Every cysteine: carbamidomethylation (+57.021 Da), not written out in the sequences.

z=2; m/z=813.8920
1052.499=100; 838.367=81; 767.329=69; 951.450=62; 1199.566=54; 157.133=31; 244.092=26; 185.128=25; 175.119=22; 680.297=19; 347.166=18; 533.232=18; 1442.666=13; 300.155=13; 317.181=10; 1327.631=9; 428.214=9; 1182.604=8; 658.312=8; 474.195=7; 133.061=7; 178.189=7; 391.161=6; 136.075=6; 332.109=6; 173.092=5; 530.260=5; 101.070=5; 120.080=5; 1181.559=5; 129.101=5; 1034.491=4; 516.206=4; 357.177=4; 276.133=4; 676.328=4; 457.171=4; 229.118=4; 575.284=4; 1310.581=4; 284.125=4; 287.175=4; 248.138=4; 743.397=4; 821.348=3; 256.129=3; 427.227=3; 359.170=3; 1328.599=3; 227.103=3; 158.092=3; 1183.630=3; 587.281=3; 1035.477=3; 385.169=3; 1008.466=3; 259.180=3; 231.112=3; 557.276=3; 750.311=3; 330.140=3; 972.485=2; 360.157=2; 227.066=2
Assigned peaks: 101.070 Q immonium, 120.080 F immonium, 157.133 a2, 158.092 y1-NH3, 175.119 y1, 185.128 b2, 229.118 LD internal, 244.092 DQ internal, 248.138 QF-CO internal, 276.133 QF internal, 300.155 b3, 330.140 y3-NH3, 347.166 y3, 357.177 LDQ internal, 391.161 DQF internal, 428.214 b4, 516.206 y5-NH3, 533.232 y5, 557.276 b5-H2O, 575.284 b5, 658.312 b6-H2O, 676.328 b6, 680.297 y6, 750.311 y7-NH3, 767.329 y7, 821.348 y8-NH3, 838.367 y8, 951.450 y9, 1034.491 y10-H2O, 1035.477 y10-NH3, 1052.499 y10, 1181.559 y11-H2O, 1199.566 y11, 1327.631 y12
Suggested sequence: ALDQFTLASFGEGDR
Posterior probability: 0.99
Modified residues: none
Share of listed intensity explained: 82%
Observed mass: 1625.769 Da
Stretches of unproven order: A1-L2, G11-E12, G13-D14

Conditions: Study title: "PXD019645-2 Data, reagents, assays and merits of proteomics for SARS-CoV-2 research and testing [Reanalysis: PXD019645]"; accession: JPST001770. The peptides result from digestion with trypsin. Instrument used: Orbitrap Fusion Lumos.